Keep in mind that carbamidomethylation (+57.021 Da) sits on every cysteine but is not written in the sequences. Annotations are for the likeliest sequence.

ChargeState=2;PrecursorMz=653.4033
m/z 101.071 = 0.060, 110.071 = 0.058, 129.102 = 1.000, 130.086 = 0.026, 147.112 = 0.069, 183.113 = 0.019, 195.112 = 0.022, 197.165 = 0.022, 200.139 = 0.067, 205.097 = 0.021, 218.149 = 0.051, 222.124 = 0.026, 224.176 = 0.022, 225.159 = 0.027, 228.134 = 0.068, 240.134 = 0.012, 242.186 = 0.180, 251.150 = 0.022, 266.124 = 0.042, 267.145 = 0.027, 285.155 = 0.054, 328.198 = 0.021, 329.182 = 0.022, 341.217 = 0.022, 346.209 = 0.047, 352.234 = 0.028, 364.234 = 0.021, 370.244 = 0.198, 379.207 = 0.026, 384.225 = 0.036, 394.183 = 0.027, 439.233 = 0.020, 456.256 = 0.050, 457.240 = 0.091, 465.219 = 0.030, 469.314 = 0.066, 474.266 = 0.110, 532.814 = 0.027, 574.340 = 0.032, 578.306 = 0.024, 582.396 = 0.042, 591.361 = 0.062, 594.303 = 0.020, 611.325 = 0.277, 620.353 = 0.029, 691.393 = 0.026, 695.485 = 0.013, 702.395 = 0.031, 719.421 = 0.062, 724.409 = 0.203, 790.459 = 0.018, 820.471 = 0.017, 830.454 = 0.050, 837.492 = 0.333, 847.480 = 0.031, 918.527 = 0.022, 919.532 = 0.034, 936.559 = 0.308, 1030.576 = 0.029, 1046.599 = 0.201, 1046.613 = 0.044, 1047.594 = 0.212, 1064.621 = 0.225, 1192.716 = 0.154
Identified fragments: y1 +K = 147.112, y2 +A = 218.149, y3 +Q = 346.209, y4 +Q = 474.266, y5 +H = 611.325, y6 +L = 724.409, y7 +L = 837.492, y8 +V = 936.559, y9 +Q = 1064.621, y9^2 = 532.814, y10 +K = 1192.716, b2 +LK = 242.186, b3 +Q = 370.244, b4 +V = 469.314, b5 +L = 582.396, b6 +L = 695.485, y1-H2O = 129.102, y1-NH3 = 130.086, y2-H2O = 200.139, y3-H2O = 328.198, y3-NH3 = 329.182, y4-H2O = 456.256, y4-NH3 = 457.240, y5-NH3 = 594.303, y7-NH3 = 820.471, y8-NH3 = 919.532, y9-NH3 = 1047.594, b2-H2O = 224.176, b2-NH3 = 225.159, b3-H2O = 352.234, internal-QV = 228.134, internal-LH = 251.150, internal-HQ = 266.124, internal-QVL = 341.217, internal-LLH = 364.234, internal-LHQ = 379.207, internal-HQQ = 394.183, internal-HQQA = 465.219, Imm-Q = 101.071, Imm-H = 110.071
First choice: LKQVLLHQQAK (high, 99%)
PTMs: none | Elemental formula: C59H104N18O15 | Precursor mass error: -0.6 ppm | Intensity explained: 82% | Cleavages seen: 10 of 10 | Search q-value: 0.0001 | Protein match: Lactotransferrin (LTF, P02788) | Organism: Homo sapiens | Neutral mass: 1304.792 Da | Stretches of unproven order: none

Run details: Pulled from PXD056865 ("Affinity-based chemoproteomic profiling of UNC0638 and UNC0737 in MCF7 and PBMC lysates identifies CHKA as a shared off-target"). Sample origin: Homo sapiens. Conditions of this sample: strain: peripheral blood mononuclear cells; material: whole cell lysate; extract: affinity pull-down on immobilised UNC0965 (biotinylated UNC0638). Proteins were proteolysed with trypsin. MS/MS acquired on Q Exactive. The peak lists were processed by MaxQuant, which moves fragments of known charge to their 1+ m/z.